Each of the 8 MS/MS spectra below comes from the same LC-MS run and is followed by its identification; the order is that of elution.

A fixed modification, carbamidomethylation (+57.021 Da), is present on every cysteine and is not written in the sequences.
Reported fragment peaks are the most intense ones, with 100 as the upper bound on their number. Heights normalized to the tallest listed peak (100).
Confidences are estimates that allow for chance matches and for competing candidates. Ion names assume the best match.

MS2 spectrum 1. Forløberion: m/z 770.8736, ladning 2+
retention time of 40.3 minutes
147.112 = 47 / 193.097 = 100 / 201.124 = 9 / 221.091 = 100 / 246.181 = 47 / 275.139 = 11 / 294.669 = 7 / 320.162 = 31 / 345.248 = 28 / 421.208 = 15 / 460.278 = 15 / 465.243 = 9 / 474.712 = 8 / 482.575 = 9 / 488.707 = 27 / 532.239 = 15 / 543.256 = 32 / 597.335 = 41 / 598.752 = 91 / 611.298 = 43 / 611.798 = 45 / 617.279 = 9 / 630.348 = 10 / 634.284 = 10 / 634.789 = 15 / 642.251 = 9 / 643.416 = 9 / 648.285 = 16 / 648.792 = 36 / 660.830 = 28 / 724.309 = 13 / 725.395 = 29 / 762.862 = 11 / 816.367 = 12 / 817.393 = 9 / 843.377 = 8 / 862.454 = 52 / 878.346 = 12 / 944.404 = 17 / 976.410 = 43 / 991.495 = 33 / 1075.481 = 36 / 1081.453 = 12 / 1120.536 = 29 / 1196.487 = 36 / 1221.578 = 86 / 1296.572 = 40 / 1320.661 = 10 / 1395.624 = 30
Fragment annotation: 147.112 -> y1+ +K, 246.181 -> y2+ +V, 345.248 -> y3+ +V, 460.278 -> y4+ +D, 597.335 -> y5+ +H, 725.395 -> y6+ +Q, 862.454 -> y7+ +H, 991.495 -> y8+ +E, 1120.536 -> y9+ +E, 1221.578 -> y10+ +T, 611.298 -> y10++, 1320.661 -> y11+ +V, 660.830 -> y11++, 221.091 -> b2+ +GY, 320.162 -> b3+ +V, 421.208 -> b4+ +T, 944.404 -> b8+, 1081.453 -> b9+ +H, 1196.487 -> b10+ +D, 598.752 -> b10++, 648.285 -> b11++ +V, 532.239 -> b5-H2O+, 193.097 -> a2+, 201.124 -> int(VT), 611.798 -> y10++ isotope
Assignment: GYVTEEHQHDVVK (prob. 0.99)

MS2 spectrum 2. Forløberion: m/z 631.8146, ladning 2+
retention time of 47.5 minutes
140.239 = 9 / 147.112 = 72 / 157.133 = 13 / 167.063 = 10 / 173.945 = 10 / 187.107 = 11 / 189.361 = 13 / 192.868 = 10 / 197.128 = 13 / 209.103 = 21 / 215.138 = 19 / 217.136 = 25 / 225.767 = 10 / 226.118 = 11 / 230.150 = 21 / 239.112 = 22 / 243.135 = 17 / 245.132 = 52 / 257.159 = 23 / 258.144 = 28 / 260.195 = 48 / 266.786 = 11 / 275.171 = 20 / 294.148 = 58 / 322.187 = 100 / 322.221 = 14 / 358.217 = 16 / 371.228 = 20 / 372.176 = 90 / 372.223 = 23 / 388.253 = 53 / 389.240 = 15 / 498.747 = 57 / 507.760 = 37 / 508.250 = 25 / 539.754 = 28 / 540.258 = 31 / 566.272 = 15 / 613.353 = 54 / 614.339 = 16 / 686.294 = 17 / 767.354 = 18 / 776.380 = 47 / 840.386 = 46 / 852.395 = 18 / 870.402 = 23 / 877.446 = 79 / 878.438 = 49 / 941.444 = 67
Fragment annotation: 147.112 -> y1+ +K, 294.148 -> y2+ +M[Oxidation], 508.250 -> y4+ +DV, 840.386 -> y7+ +FAN, 941.444 -> y8+ +T, 539.754 -> y9++ +H, 322.187 -> b3+ +IAH, 870.402 -> b8+, 230.150 -> y2-CH4SO+, 566.272 -> y10-H2O++, 852.395 -> b8-H2O+, 157.133 -> a2+, 540.258 -> y9++ isotope
Assignment: IAHTFANDVM[Oxidation]K (prob. 0.99)

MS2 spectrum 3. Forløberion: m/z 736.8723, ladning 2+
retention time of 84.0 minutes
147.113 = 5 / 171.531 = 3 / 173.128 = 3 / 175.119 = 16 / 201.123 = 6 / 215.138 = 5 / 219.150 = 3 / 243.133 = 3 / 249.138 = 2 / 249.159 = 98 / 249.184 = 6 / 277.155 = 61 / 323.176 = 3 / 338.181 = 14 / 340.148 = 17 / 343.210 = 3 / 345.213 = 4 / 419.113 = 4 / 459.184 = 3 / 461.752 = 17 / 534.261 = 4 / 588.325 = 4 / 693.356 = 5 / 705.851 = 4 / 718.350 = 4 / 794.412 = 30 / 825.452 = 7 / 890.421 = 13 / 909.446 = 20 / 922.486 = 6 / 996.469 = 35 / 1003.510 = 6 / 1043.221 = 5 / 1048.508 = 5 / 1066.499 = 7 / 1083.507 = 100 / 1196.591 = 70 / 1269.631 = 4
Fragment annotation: 175.119 -> y1+ +R, 338.181 -> y2+ +Y, 693.356 -> y5+ +NQI, 794.412 -> y6+ +T, 909.446 -> y7+ +D, 996.469 -> y8+ +S, 1083.507 -> y9+ +S, 1196.591 -> y10+ +I, 277.155 -> b2+ +IY, 249.159 -> a2+, 173.128 -> int(IS-CO), 201.123 -> int(IS), 459.184 -> int(DTNQ)
Assignment: IYISSDTNQIYR (prob. 0.99)

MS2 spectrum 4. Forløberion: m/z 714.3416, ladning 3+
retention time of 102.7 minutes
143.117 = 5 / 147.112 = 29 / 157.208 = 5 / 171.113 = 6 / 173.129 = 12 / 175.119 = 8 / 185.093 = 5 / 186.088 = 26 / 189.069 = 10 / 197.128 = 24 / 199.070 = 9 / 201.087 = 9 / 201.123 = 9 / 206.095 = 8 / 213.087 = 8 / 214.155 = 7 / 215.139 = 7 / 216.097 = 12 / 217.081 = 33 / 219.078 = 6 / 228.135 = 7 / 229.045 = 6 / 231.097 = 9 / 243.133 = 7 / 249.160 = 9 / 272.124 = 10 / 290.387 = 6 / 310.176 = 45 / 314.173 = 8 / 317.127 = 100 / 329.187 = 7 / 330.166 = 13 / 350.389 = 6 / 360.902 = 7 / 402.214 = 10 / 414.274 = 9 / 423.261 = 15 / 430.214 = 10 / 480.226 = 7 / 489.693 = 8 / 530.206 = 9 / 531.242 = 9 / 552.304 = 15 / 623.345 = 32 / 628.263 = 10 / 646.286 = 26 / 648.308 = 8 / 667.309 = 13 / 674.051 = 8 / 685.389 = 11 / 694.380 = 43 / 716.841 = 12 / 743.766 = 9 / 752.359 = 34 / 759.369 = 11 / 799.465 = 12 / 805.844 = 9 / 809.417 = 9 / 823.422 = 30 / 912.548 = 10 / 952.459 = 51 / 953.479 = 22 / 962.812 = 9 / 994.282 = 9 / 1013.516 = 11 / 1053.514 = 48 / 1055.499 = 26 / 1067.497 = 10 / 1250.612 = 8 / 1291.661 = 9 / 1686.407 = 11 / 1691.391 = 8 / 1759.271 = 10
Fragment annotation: 147.112 -> y1+ +K, 310.176 -> y2+ +Y, 423.261 -> y3+ +I, 552.304 -> y4+ +E, 623.345 -> y5+ +A, 694.380 -> y6+ +A, 823.422 -> y7+ +E, 952.459 -> y8+ +E, 1053.514 -> y9+ +T, 189.069 -> b2+ +MG, 317.127 -> b3+ +Q, 430.214 -> b4+ +I, 646.286 -> b6+ +SE, 759.369 -> b7+ +I, 1250.612 -> y11-H2O+, 402.214 -> a4+, 173.129 -> int(IS-CO), 186.088 -> int(GQ), 199.070 -> int(SE-H2O), 201.087 -> int(EA), 201.123 -> int(IS), 213.087 -> int(TE-H2O), 215.139 -> int(EI-CO), 216.097 -> int(SQ), 217.081 -> int(SE), 228.135 -> int(IN), 231.097 -> int(TE), 243.133 -> int(EI), 272.124 -> int(EAA), 314.173 -> int(AEI), 330.166 -> int(ISE)
Assignment: MGQISEINSQTEEAAEIYK (prob. 0.99)

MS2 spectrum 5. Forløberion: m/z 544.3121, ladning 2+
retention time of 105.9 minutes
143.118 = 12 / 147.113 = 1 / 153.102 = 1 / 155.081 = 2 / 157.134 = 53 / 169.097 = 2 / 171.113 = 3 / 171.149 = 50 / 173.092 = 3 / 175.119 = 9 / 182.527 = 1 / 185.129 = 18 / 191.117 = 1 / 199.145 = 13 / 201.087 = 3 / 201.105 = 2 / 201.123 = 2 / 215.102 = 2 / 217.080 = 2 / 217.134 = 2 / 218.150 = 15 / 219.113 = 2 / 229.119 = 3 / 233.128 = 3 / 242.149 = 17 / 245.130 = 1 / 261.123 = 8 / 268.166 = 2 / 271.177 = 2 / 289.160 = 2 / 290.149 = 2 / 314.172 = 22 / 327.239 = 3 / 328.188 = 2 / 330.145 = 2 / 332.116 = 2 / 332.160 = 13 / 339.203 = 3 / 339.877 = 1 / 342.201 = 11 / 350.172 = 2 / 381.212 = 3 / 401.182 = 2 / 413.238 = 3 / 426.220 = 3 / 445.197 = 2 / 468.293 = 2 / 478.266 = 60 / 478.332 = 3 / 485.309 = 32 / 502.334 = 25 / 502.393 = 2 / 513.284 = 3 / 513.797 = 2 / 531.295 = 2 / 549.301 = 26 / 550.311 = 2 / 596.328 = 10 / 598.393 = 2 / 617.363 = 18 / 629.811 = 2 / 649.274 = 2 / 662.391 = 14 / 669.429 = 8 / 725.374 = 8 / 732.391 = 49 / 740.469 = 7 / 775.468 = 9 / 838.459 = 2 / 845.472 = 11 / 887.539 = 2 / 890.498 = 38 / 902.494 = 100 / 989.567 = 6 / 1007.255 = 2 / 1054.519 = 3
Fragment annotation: 147.113 -> y1+ +K, 218.150 -> y2+ +A, 485.309 -> y5+ +PGL, 598.393 -> y6+ +I, 669.429 -> y7+ +A, 740.469 -> y8+ +A, 887.539 -> y9+ +F, 201.087 -> b2+ +EA, 201.123 -> y2-NH3+, 330.145 -> b3-H2O+, 401.182 -> b4-H2O+, 173.092 -> a2+
Assignment: EAFAAIPGLAK (prob. 0.90)
Likely interfering peptide: ALGIDDTLIR (2+, m/z 543.81): 175.119 -> y1+, 185.129 -> b2+, 242.149 -> b3+, 502.334 -> y4+, 617.363 -> y5+, 732.391 -> y6+, 845.472 -> y7+, 902.494 -> y8+

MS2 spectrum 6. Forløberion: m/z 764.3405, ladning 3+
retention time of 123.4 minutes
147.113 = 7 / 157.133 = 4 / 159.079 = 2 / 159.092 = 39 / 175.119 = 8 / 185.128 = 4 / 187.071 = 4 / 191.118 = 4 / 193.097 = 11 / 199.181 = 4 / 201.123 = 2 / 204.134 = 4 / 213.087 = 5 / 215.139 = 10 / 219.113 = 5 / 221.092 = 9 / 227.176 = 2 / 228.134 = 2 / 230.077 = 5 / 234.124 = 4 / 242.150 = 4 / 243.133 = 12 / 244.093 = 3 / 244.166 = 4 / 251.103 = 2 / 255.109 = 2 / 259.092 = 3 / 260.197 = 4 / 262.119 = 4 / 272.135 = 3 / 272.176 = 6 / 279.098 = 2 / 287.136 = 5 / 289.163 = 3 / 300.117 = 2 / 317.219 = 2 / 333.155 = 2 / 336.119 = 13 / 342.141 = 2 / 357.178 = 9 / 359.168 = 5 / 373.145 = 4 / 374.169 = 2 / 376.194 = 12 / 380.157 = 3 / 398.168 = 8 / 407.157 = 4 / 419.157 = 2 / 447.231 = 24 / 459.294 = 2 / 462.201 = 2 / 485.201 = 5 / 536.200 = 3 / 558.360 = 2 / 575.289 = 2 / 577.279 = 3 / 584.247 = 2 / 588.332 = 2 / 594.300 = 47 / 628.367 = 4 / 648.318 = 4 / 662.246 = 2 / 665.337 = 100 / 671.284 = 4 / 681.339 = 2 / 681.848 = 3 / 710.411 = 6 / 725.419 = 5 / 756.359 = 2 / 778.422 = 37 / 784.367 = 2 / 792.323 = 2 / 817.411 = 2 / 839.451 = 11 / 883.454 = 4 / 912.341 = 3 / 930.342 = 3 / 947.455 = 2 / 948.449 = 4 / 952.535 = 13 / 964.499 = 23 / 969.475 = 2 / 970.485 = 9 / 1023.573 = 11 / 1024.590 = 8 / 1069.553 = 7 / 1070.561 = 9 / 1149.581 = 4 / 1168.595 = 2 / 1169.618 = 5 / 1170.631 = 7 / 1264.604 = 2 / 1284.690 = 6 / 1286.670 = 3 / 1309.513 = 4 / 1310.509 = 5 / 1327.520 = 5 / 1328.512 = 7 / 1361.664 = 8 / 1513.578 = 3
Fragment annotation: 175.119 -> y1+ +R, 289.163 -> y2+ +N, 376.194 -> y3+ +S, 447.231 -> y4+ +A, 594.300 -> y5+ +F, 665.337 -> y6+ +A, 778.422 -> y7+ +I, 964.499 -> y8+ +W, 1149.581 -> y10+ +GQ, 575.289 -> y10++, 1264.604 -> y11+ +D, 1361.664 -> y12+ +P, 681.339 -> y12++, 221.092 -> b2+ +GY, 336.119 -> b3+ +D, 407.157 -> b4+ +A, 536.200 -> b5+ +E, 930.342 -> b9+, 1327.520 -> b13+, 1513.578 -> b14+ +W, 272.135 -> y2-NH3+, 359.168 -> y3-NH3+, 577.279 -> y5-NH3+, 662.246 -> b7-H2O+, 912.341 -> b9-H2O+, 193.097 -> a2+, 157.133 -> int(IA-CO), 185.128 -> int(IA), 187.071 -> int(DA), 191.118 -> int(AF-CO), 213.087 -> int(PD), 219.113 -> int(AF), 251.103 -> int(SY), 279.098 -> int(YD), 300.117 -> int(SPD), 398.168 -> int(PDGQ), 584.247 -> int(PDGQW), 159.092 -> imm(W), 1328.512 -> b13+ isotope
Assignment: GYDAEGSYSPDGQWIAFASNR (prob. 0.99)

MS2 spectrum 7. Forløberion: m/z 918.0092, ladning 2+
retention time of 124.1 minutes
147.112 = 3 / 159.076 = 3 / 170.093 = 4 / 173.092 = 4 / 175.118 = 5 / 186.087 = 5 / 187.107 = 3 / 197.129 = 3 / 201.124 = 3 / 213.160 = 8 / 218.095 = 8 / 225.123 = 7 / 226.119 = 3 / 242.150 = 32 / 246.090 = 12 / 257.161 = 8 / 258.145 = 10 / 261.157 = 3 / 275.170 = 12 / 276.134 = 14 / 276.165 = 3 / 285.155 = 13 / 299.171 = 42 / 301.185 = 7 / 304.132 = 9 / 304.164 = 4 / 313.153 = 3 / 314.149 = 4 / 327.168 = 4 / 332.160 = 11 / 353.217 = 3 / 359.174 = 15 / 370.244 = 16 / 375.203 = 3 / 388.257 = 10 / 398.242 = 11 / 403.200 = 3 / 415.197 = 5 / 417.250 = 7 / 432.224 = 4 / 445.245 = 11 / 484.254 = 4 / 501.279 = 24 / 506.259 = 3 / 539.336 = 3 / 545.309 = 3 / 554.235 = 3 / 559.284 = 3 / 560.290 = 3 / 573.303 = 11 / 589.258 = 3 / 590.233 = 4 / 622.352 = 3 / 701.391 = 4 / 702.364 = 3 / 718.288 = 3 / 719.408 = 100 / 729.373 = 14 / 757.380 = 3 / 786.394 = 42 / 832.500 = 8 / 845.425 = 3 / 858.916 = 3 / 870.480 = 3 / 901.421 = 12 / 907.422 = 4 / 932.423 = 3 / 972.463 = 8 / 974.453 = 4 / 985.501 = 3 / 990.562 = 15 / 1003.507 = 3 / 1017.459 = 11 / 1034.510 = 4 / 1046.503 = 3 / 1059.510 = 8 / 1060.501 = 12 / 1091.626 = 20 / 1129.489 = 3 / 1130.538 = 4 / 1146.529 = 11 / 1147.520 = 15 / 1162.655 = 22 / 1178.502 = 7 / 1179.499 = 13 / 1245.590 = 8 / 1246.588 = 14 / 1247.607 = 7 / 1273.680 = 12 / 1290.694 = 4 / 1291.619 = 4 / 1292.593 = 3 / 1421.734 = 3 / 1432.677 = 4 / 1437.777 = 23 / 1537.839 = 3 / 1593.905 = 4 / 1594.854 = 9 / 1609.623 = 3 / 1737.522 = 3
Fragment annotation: 147.112 -> y1+ +K, 275.170 -> y2+ +Q, 388.257 -> y3+ +I, 622.352 -> y5+ +SF, 719.408 -> y6+ +P, 832.500 -> y7+ +I, 990.562 -> y9+ +GT, 1091.626 -> y10+ +T, 1162.655 -> y11+ +A, 1290.694 -> y12+ +Q, 1437.777 -> y13+ +F, 242.150 -> b2+ +IQ, 299.171 -> b3+ +G, 398.242 -> b4+ +V, 545.309 -> b5+ +F, 1003.507 -> b10+, 257.161 -> y2-H2O+, 258.145 -> y2-NH3+, 370.244 -> y3-H2O+, 701.391 -> y6-H2O+, 573.303 -> y11-NH3++, 1273.680 -> y12-NH3+, 225.123 -> b2-NH3+, 985.501 -> b10-H2O+, 159.076 -> int(TG), 173.092 -> int(AT), 186.087 -> int(QG), 261.157 -> int(FI), 276.134 -> int(FQ), 285.155 -> int(QGV), 304.164 -> int(GVF), 314.149 -> int(PSF-H2O), 332.160 -> int(PSF), 375.203 -> int(VFQ), 432.224 -> int(QGVF), 445.245 -> int(IPSF)
Assignment: IQGVFQATGTIPSFIQK (prob. 0.99)

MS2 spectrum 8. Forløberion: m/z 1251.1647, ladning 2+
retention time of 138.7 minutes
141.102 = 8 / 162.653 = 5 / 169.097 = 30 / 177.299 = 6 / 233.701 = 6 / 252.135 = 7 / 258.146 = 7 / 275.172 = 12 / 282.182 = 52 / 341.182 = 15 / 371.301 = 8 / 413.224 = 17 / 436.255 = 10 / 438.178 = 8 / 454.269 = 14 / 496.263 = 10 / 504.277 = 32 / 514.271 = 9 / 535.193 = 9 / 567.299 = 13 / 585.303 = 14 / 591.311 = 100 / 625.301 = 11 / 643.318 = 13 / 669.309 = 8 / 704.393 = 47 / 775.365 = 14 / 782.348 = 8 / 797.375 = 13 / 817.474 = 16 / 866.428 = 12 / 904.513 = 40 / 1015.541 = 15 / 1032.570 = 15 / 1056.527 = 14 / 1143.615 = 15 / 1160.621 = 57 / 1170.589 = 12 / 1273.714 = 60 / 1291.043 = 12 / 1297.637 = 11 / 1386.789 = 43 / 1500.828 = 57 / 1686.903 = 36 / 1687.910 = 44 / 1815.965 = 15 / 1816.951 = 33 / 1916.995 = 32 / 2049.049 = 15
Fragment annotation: 275.172 -> y2+ +QK, 504.277 -> y4+ +TQ, 591.311 -> y5+ +S, 704.393 -> y6+ +L, 817.474 -> y7+ +L, 904.513 -> y8+ +S, 1032.570 -> y9+ +Q, 1160.621 -> y10+ +Q, 1273.714 -> y11+ +L, 1386.789 -> y12+ +L, 1500.828 -> y13+ +N, 1686.903 -> y14+ +W, 1815.965 -> y15+ +E, 1916.995 -> y16+ +T, 341.182 -> b4+, 454.269 -> b5+ +L, 585.303 -> b6+ +M, 258.146 -> y2-NH3+, 1015.541 -> y9-NH3+, 1143.615 -> y10-NH3+, 252.135 -> b3-H2O+, 436.255 -> b5-H2O+, 567.299 -> b6-H2O+, 797.375 -> b8-H2O+, 141.102 -> int(PA-CO), 169.097 -> int(PA), 282.182 -> int(PAL), 413.224 -> int(PALM), 514.271 -> int(PALMT), 1687.910 -> y14+ isotope
Assignment: ATPALMTEWNLLQQSLLSTQQK (prob. 0.90)

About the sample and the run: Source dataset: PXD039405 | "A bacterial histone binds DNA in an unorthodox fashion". The study tests whether the histone-fold protein Bd0055 is an abundant chromatin component in the predatory bacterium Bdellovibrio bacteriovorus. Label-free proteomics was done on whole cell extracts of attack-phase cells and on sucrose-gradient fractions (soluble top fraction versus nucleoid fraction) to measure protein abundance and nucleoid enrichment. This deposit holds whole cell extract runs and top-fraction runs, each in duplicate. Sample details: organism: Bdellovibrio bacteriovorus; material: cells; extract: whole cell extract; method: Q Exactive, HCD, 120 min gradient. Digestion of the proteins employed trypsin. The fragmentation method was HCD.